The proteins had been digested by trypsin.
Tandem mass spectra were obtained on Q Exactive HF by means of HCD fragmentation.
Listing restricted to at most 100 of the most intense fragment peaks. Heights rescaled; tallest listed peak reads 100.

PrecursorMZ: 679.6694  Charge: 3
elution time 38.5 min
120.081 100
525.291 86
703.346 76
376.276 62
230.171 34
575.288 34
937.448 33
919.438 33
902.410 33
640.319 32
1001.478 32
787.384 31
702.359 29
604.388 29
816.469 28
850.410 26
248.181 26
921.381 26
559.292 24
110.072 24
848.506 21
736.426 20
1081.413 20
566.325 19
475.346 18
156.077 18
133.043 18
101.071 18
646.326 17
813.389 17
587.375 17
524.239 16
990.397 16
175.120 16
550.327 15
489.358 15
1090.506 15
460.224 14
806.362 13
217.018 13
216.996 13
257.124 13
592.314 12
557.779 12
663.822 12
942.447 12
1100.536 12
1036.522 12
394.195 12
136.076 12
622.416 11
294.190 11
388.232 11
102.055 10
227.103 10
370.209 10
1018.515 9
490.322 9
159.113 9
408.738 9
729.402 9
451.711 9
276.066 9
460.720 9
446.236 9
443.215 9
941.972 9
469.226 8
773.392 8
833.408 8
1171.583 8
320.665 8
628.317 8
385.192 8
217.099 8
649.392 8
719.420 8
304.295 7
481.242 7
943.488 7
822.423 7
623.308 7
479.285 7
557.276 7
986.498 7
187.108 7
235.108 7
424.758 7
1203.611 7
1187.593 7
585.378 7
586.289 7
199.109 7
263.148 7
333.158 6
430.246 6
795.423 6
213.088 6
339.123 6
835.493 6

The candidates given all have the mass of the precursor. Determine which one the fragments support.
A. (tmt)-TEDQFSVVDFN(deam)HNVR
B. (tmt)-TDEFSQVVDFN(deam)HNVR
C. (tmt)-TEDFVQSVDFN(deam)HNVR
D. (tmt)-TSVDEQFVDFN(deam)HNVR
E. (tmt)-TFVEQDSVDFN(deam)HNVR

Answer: A, (tmt)-TEDQFSVVDFN(deam)HNVR. In terms of matched b and y ions, the counts are 18 for A, 16 for B, 13 for C, 12 for D and 12 for E.

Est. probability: 0.99
Peaks accounted for: 101.071: Imm-Q | 102.055: Imm-E | 110.072: Imm-H | 120.081: Imm-F | 175.120: y(1)+ | 230.171: whole tag | 263.148: y(4)++ | 320.665: y(5)++ | 388.232: y(3)+ | 394.195: y(6)++ | 451.711: y(7)++ | 525.291: y(4)+ | 557.276: b(3)-H2O+ | 575.288: b(3)+ | 640.319: y(5)+ | 703.346: b(4)+ | 787.384: y(6)+ | 822.423: a(5)+ | 850.410: b(5)+ | 902.410: y(7)+ | 919.438: b(6)-H2O+ | 937.448: b(6)+ | 1001.478: y(8)+ | 1018.515: b(7)-H2O+ | 1036.522: b(7)+ | 1100.536: y(9)+ | 1187.593: y(10)+